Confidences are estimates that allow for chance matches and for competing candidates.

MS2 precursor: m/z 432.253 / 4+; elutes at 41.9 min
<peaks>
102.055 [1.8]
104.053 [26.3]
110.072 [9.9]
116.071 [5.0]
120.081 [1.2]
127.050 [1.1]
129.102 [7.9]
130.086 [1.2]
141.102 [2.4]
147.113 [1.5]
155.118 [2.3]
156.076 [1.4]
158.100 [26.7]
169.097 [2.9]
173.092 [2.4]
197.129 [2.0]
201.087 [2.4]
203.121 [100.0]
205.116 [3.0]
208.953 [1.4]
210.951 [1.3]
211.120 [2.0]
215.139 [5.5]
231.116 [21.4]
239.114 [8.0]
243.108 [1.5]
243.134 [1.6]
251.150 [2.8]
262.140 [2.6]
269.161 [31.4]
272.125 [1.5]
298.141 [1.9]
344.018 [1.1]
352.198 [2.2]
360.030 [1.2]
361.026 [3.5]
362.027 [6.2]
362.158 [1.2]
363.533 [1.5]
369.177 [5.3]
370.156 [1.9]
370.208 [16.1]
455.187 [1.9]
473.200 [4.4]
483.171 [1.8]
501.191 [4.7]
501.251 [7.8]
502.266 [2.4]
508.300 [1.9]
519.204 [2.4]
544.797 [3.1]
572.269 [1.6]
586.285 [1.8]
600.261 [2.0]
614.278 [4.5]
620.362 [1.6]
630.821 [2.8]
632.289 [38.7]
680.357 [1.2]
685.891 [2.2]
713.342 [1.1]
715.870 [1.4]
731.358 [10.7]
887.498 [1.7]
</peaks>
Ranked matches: {"LELNQIKGEVDRKLA": 0.90}
PTMs: none
Chemical formula: C75H132N22O24
Calculated mass: 1724.9785 Da
Share of listed intensity explained: 4%
Stretches of unproven order: L1-E2, N4-I6, G8-A15
Assignments: 102.055 (E immonium), 215.139 (a2), 243.134 (b2), 508.300 (y9 2+), 620.362 (y11-NH3 2+), 685.891 (y12 2+), 887.498 (y8)

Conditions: Organism: Siniperca chuatsi. Experimental condition: material: fermented fish (Chouguiyu); treatment: spontaneous fermentation; time: 8 days fermentation; extract: peptide extract (0.01 M HCl, ethanol deproteinised). These are peptides measured without any protease digest. Instrument: Q Exactive HF, HCD.